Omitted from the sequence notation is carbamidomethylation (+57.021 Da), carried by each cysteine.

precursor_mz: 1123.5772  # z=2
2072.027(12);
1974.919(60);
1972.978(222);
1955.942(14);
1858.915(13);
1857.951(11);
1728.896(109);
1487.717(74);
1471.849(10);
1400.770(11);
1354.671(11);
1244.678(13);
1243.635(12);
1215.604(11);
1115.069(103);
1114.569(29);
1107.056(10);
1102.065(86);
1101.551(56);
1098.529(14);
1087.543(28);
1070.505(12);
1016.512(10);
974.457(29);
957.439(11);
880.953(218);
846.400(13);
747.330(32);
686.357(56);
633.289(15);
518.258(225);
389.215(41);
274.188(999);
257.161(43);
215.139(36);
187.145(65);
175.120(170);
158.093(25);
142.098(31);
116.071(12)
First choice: TIGVDFLERQIQVNDEDVR
Estimated probability: 99%
Close rivals: none close
PTMs: none; Chemical formula: C96H156N28O34; Calculated monoisotopic mass: 2245.1339 Da; Explained intensity: 87%; Cleavages seen: 13 of 18; Order not shown by the fragments: T1-I2, G3-D5, F6-E8
Ions assigned: {"y1-NH3": 158.09, "y1": 175.12, "a2": 187.15, "b2": 215.14, "y2-NH3": 257.16, "y2": 274.19, "y3": 389.22, "y4": 518.26, "y5": 633.29, "y11^2": 686.36, "y6": 747.33, "y7": 846.40, "y14^2": 880.95, "y8-NH3": 957.44, "y8": 974.46, "y17^2": 1016.51, "y9-NH3": 1070.51, "y9": 1087.54, "precursor-H2O^2": 1114.57, "precursor-NH3^2": 1115.07, "y10": 1215.60, "y11-NH3": 1354.67, "b12": 1400.77, "b15": 1728.90, "b16": 1857.95, "y15-NH3": 1858.92, "b17-NH3": 1955.94, "b17": 1972.98, "b18": 2072.03}

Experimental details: Taxonomy: Homo sapiens. Peptides were generated by digestion with trypsin. Fragmentation technique: HCD.